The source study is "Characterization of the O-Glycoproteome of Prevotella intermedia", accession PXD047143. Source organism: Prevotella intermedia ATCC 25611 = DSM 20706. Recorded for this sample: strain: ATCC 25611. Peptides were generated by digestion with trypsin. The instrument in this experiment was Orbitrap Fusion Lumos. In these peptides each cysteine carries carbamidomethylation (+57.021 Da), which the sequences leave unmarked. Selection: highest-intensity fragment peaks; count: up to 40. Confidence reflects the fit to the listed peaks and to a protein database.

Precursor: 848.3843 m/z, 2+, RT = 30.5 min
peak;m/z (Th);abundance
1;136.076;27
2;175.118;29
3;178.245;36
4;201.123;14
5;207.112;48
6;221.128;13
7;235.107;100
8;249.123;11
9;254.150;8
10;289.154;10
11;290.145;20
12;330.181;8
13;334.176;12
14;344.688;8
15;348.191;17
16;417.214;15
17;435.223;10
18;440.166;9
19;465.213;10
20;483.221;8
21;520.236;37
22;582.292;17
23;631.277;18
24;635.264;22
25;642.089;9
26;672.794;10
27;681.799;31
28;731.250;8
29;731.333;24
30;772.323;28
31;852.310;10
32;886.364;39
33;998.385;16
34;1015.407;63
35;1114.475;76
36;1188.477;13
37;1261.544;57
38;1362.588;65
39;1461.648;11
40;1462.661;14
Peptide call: YAVTFVENHDTEDR
Estimated confidence: confident
Mods: none
Chemical formula: C73H106N20O27
Monoisotopic mass: 1694.7536 Da
Mass error: +0.2 ppm
Precursor neutral mass: 1694.754 Da
Residues whose order the peaks leave open: Y1-A2, T11-E12
Fragment assignments: 136.076: Y immonium, 175.118: y1, 201.123: int. VT, 207.112: a2, 221.128: int. TF-CO, 235.107: b2, 249.123: int. TF, 290.145: y2, 330.181: int. VTF-H2O, 334.176: b3, 348.191: int. VTF, 417.214: b4-H2O, 435.223: b4, 520.236: y4, 582.292: b5, 631.277: y10++, 635.264: y5, 672.794: y11-H2O++, 681.799: y11++, 731.333: y12++, 772.323: y6, 886.364: y7, 998.385: y8-NH3, 1015.407: y8, 1114.475: y9, 1261.544: y10, 1362.588: y11, 1461.648: y12, 1462.661: y12 13C